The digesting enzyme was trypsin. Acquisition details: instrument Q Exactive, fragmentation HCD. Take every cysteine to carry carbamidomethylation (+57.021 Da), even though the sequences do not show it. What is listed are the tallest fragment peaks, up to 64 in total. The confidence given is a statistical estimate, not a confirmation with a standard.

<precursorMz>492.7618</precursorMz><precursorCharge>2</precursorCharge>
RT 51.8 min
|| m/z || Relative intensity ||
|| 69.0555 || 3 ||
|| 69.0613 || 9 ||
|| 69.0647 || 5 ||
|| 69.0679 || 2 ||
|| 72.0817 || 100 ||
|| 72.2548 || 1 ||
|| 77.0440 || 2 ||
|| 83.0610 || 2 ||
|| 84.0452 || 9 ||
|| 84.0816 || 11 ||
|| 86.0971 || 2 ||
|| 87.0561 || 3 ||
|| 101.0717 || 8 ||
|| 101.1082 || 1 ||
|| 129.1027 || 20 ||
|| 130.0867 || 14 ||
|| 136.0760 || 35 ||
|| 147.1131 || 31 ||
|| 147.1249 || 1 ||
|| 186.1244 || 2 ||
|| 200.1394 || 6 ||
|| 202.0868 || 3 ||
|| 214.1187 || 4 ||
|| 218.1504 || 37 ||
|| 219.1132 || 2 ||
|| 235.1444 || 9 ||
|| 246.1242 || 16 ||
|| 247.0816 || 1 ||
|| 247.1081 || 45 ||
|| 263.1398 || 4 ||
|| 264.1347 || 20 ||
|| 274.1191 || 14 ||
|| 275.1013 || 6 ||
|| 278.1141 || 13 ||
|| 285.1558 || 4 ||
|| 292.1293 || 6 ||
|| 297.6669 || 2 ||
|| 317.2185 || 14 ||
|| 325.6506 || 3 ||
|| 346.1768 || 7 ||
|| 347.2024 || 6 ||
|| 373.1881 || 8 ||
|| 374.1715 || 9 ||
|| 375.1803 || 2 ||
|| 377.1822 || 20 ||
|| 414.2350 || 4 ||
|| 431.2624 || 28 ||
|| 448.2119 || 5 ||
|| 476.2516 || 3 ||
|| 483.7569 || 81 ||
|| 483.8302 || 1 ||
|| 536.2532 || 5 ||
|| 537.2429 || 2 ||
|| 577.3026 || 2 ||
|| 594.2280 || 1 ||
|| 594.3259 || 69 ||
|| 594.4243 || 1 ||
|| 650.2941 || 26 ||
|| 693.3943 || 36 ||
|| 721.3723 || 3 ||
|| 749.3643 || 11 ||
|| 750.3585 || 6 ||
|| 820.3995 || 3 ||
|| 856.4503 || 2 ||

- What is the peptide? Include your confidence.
  QYVYNVAK
Confidence: 99%

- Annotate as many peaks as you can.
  {"y1": 147.1131, "y2": 218.1504, "y3": 317.2185, "y4": 431.2624, "y5": 594.3259, "y5++": 297.6669, "y6": 693.3943, "y6++": 347.2024, "y7": 856.4503, "b2": 292.1293, "y1-H2O": 129.1027, "y1-NH3": 130.0867, "y2-H2O": 200.1394, "y4-NH3": 414.2350, "y5-NH3": 577.3026, "b2-H2O": 274.1191, "b2-NH3": 275.1013, "b3-H2O": 373.1881, "b3-NH3": 374.1715, "b4-H2O": 536.2532, "b5-H2O": 650.2941, "b6-H2O": 749.3643, "b7-H2O": 820.3995, "a1": 101.0717, "a2": 264.1347, "parent-H2O++": 483.7569, "int NV-CO": 186.1244, "int NV": 214.1187, "int YV-CO": 235.1444, "int YV": 263.1398, "int YN": 278.1141, "int NVA": 285.1558, "int VYN": 377.1822, "int VYNV": 476.2516, "immonium V": 72.0817, "immonium Q-NH3": 84.0452, "immonium K-NH3": 84.0816, "immonium N": 87.0561, "immonium K": 101.1082, "immonium Y": 136.0760}